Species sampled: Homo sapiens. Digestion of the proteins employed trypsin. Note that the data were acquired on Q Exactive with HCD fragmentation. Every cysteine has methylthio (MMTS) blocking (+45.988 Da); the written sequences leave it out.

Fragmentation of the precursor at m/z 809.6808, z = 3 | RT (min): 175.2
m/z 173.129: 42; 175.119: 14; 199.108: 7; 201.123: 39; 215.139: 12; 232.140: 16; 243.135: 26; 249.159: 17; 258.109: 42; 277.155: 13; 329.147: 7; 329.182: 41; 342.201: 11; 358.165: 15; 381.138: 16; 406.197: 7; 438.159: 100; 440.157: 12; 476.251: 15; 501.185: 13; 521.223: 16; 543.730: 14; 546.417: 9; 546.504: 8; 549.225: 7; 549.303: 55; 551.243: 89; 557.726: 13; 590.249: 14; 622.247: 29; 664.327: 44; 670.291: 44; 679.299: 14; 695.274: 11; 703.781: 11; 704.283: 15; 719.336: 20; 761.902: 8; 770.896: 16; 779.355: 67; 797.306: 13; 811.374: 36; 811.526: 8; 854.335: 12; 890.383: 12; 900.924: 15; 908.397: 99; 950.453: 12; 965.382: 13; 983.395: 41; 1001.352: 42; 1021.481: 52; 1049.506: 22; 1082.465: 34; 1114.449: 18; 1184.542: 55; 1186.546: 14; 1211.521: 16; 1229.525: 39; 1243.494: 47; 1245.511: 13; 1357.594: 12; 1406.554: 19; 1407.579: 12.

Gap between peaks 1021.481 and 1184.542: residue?
The match is tyrosine (Y): gap 163.061, residue mass 163.063.

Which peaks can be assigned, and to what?
175.119 y1 +R
232.140 y2 +G
381.138 y3 +C
438.159 y4 +G
551.243 y5 +I
664.327 y6 +I
779.355 y7 +D
908.397 y8 +E
1021.481 y9 +L
1184.542 y10 +Y
797.306 b7
854.335 b8 +G
501.185 b9 2+ +M[+15.9949]
1114.449 b10 +L
557.726 b10 2+
1243.494 b11 +E
622.247 b11 2+
1406.554 b12 +Y
703.781 b12 2+
890.383 y8-H2O
215.139 LE-CO internal
243.135 LE internal
249.159 YL-CO internal
277.155 YL internal
342.201 DII internal
406.197 LEY internal
521.223 YLED internal
704.283 b12 2+ isotope

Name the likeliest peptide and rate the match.
GQTEHDEGM[+15.9949]LEYLEDIIGCGR
ID confidence: 0.99

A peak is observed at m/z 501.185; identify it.
m/z 501.185 corresponds to b9 2+, i.e. the first 9 residues (GQTEHDEGM), charge 2+.

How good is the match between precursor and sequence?
The calculated value is m/z 809.6802, and the resulting error is +0.7 ppm.

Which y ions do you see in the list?
y1, y2, y3, y4, y5, y6, y7, y8, y9 and y10.

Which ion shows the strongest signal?
m/z: 438.159 | Ion: y4 | Description: the last 4 residues (GCGR), charge 1+